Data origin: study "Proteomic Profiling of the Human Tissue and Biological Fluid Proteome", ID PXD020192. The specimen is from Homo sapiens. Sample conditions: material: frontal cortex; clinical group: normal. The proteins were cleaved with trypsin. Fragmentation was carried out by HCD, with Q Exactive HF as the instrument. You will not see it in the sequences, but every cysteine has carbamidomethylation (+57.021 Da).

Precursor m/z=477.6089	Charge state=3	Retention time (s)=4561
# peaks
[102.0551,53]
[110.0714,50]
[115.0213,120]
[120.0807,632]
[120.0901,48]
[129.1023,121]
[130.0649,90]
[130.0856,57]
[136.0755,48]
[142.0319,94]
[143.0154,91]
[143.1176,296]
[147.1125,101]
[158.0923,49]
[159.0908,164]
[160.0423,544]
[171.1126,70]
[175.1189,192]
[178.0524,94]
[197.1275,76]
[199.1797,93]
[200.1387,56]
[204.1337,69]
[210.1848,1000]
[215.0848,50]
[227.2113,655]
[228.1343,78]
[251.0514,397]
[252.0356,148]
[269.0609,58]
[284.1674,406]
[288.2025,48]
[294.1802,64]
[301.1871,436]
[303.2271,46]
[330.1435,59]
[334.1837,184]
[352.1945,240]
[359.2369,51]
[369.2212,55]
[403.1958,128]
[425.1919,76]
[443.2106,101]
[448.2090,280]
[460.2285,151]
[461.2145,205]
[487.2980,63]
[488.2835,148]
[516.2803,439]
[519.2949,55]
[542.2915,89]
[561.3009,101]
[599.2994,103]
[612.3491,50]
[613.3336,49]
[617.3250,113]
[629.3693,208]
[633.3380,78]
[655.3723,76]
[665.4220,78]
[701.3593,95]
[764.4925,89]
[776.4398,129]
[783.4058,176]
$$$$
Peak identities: 120.0807 is F immonium | 158.0923 is y(1)-NH3 | 175.1189 is y(1) | 288.2025 is y(2) | 542.2915 is b(5) | 612.3491 is y(5)-NH3 | 629.3693 is y(5) | 655.3723 is b(6) | 776.4398 is y(6)
Suggested sequence: KDVAQIFNNILR
Posterior probability: 0.90
Modifications: none | Precursor error: +0.5 ppm | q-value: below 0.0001 | Species: Homo sapiens | Residues whose order the peaks leave open: K1-Q5, N8-I10